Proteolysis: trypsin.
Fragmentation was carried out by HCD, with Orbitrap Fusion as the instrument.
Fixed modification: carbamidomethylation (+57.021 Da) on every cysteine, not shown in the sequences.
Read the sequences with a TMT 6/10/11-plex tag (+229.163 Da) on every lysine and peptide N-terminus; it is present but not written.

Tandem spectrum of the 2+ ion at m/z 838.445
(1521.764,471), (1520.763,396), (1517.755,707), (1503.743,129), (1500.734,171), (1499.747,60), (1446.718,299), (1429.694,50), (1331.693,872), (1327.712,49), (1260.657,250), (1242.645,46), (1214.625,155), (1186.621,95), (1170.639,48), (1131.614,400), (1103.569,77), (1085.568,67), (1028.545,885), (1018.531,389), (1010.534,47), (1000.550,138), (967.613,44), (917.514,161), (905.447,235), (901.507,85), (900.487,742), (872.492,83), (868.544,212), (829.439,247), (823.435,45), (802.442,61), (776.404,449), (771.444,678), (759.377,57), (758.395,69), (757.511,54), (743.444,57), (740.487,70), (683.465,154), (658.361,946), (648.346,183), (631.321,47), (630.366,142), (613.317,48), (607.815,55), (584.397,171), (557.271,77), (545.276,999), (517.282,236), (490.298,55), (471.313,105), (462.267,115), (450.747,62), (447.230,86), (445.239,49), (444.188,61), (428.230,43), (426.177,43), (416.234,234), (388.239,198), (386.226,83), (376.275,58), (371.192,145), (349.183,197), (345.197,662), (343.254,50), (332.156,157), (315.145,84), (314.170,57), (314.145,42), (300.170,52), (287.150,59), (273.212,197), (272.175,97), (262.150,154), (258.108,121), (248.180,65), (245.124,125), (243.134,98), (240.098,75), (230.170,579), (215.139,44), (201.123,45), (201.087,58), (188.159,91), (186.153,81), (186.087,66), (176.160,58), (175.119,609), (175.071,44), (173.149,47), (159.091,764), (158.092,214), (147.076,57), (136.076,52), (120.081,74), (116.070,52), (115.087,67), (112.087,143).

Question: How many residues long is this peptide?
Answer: The peptide is 12 residues long.

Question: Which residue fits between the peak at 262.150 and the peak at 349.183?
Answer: Taking the difference yields 87.033, in agreement with serine (S), residue mass 87.032.

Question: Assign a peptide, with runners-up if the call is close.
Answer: DAEILEQWISSR
Conf.: 99%
Other contenders: none

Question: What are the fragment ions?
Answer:
112.087 imm(R-NH3)
147.076 internal SS-CO
158.092 y1-NH3
159.091 imm(W)
175.071 internal SS
175.119 y1
201.087 internal AE
201.123 internal IS
215.139 internal EI-CO
230.170 cleaved tag
240.098 internal EQ-H2O
243.134 internal EI
245.124 y2-NH3
258.108 internal EQ
262.150 y2
272.175 internal WI-CO
287.150 internal QW-CO
300.170 internal WI
314.170 internal AEI
315.145 internal QW
332.156 y3-NH3
345.197 b1
349.183 y3
371.192 internal LEQ
388.239 a2
416.234 b2
426.177 internal EQW-H2O
428.230 internal QWI
444.188 internal EQW
445.239 y4-NH3
462.267 y4
517.282 a3
545.276 b3
557.271 internal LEQW
630.366 a4
631.321 y5-NH3
648.346 y5
658.361 b4
743.444 a5
758.395 y6-H2O
759.377 y6-NH3
771.444 b5
776.404 y6
829.439 p-H2O++
872.492 a6
900.487 b6
905.447 y7
1000.550 a7
1010.534 b7-H2O
1018.531 y8
1028.545 b7
1131.614 y9
1186.621 a8
1214.625 b8
1242.645 y10-H2O
1260.657 y10
1327.712 b9
1331.693 y11

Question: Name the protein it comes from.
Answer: Karst, isoform E (kst, A8JNJ6), residues 3578 to 3589.

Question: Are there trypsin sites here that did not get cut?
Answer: It has none.

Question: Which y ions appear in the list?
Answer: y1, y2, y3, y4, y5, y6, y7, y8, y9, y10 and y11.